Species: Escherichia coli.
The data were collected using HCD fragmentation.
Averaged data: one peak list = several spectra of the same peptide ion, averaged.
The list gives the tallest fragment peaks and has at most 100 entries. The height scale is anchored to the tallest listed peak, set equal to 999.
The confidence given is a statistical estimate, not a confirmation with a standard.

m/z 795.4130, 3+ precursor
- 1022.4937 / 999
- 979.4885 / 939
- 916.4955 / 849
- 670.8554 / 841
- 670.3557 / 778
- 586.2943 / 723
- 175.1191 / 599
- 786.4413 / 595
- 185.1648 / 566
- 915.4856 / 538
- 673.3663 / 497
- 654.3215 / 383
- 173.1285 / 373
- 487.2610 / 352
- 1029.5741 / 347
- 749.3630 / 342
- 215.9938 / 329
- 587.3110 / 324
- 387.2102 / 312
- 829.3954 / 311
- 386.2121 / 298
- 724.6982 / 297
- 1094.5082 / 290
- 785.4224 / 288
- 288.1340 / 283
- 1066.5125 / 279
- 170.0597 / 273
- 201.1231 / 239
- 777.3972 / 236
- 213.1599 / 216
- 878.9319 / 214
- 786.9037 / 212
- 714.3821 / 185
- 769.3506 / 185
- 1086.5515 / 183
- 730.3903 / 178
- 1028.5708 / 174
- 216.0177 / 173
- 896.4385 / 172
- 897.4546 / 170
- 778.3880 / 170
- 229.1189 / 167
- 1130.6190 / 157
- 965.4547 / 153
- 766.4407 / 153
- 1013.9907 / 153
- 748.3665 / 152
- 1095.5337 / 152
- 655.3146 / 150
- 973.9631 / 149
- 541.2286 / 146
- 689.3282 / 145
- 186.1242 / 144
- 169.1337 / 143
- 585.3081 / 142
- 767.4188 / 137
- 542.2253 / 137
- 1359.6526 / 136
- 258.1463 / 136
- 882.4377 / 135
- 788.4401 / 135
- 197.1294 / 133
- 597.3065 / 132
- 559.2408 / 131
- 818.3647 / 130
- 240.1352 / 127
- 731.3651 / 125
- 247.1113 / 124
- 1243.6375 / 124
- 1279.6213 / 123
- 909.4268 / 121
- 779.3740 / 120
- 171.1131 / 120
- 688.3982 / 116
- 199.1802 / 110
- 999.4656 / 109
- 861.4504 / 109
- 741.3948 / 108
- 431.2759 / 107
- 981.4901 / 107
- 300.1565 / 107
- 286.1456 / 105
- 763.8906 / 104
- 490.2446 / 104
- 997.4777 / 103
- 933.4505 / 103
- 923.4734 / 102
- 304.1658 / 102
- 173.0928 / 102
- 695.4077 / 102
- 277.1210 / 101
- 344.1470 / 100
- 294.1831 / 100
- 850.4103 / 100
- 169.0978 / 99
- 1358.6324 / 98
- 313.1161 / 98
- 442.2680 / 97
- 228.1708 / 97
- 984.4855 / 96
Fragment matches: 175.1191 [y1] | 654.3215 [y5] | 769.3506 [y6] | 882.4377 [y7] | 979.4885 [y8] | 490.2446 [y8²⁺] | 1094.5082 [y9] | 1279.6213 [y11] | 829.3954 [y15²⁺] | 878.9319 [y16²⁺] | 973.9631 [y17²⁺] | 1022.4937 [y18²⁺] | 1086.5515 [y19²⁺] | 724.6982 [y19³⁺] | 213.1599 [b2] | 965.4547 [y17-NH3²⁺] | 1013.9907 [y18-NH3²⁺] | 185.1648 [a2] | 655.3146 [y5 iso1]
Suggested sequence: LVKPW[Trp->Kynurenin]VGGYTGKDPLDNTYTR [0.99]
Modifications: oxidation to kynurenine on W5
Intensity explained: 27%
Backbone bonds with an ion: 12 of 20
Source protein: Periplasmic oligopeptide-binding protein OppA (oppA, P23843)
Protein positions: 516-536
Organism: Escherichia coli
Order not fixed by the main ion series: L1-V2, G7-T10, G11-K12, N17-T20